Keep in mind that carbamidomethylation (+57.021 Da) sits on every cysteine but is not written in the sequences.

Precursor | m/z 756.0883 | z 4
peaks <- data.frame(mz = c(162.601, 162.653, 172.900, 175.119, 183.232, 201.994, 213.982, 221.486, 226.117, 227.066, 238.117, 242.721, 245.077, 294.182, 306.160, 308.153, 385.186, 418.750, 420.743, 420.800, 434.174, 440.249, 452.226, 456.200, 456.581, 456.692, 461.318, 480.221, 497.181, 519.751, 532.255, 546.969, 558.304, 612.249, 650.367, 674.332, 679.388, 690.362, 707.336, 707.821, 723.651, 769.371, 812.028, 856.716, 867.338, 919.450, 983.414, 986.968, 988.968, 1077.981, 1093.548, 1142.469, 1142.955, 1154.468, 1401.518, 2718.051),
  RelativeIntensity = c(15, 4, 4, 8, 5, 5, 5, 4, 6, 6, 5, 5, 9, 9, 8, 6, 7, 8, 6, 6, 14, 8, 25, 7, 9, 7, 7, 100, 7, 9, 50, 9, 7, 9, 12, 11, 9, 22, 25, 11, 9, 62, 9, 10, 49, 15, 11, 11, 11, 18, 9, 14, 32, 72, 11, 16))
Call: HGDGIPLTQPQPSHGTLGGGSCPGT(ph)PEMR - 0.90
PTMs: phosphorylation on T25 | Chemical formula: C122H194N39O45PS2 | Calculated mass: 3020.3270 Da | Bonds covered: 7 of 28 | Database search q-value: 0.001 | Protein: Protein TANC2 isoform X1 (tanc2b, A0A6P6L3C3) | Order not shown by the fragments: H1-I5, P6-L7, T8-Q9, P10-C22, P23-T25, P26-E27
Annotated peaks:
175.119  y1
306.160  y2
532.255  y4
867.338  y7
434.174  y7 2+
480.221  b5
690.362  b7
919.450  b9
308.153  y5-H3PO4 2+
769.371  y7-H3PO4
385.186  y7-H3PO4 2+
988.968  b21-H2O 2+
452.226  a5
226.117  int QP
440.249  int PLTQ

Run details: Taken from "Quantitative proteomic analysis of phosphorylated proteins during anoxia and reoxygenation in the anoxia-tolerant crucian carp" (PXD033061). The material is from Carassius carassius. Sample details: material: brain; extract: phosphopeptides (TiO2 enrichment). The protein sample was treated with trypsin for digestion. Instrument = Q Exactive.